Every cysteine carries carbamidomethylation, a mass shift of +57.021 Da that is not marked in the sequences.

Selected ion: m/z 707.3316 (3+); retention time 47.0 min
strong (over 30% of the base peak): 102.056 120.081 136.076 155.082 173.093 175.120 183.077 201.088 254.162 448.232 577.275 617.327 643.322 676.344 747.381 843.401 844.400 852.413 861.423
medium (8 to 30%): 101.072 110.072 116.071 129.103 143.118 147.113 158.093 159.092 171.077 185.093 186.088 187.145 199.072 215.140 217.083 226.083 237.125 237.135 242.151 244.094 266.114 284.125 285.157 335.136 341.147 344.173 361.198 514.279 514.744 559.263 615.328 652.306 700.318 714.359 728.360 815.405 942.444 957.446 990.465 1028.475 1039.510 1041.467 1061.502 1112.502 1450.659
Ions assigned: y14++ at 852.41; y4 at 577.28; a1 at 102.06; y5 at 676.34; a2 at 173.09; immonium Y at 136.08; y1 at 175.12; int. PRPYE at 643.32; y7-NH3 at 844.40; y7 at 861.42; y3 at 448.23; b2 at 201.09; int. PR at 254.16; b2-H2O at 183.08; y6 at 747.38; int. PRPYEA at 714.36; y1-NH3 at 158.09; b9-H2O at 1041.47; immonium W at 159.09; int. TD at 217.08; int. NA at 186.09; b6-H2O at 652.31; y4-H2O at 559.26; b10-H2O at 1112.50; b3-H2O at 284.13; y9 at 1061.50; int. PRPY at 514.28; int. EN-H2O at 226.08; y8 at 990.47; int. TD-H2O at 199.07; y2-NH3 at 344.17; int. NAV at 285.16; y2 at 361.20; int. EN at 244.09; y12 at 1450.66
Rank 1: EATDPRPYEAENAVESWR (very strong, 99%)
PTMs: none; Formula: C91H134N26O33; Calculated monoisotopic mass: 2118.9607 Da; Explained intensity: 67%; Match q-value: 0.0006; Measured neutral mass: 2118.973 Da; Stretches of unproven order: E1-A2, T3-D4, P5-R6, P7-E9

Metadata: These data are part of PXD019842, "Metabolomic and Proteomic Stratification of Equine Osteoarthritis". Species sampled: Equus caballus. Recorded for this sample: material: synovial fluid; extract: ProteoMiner depleted. The protein sample was treated with trypsin for digestion. The data come from Q Exactive.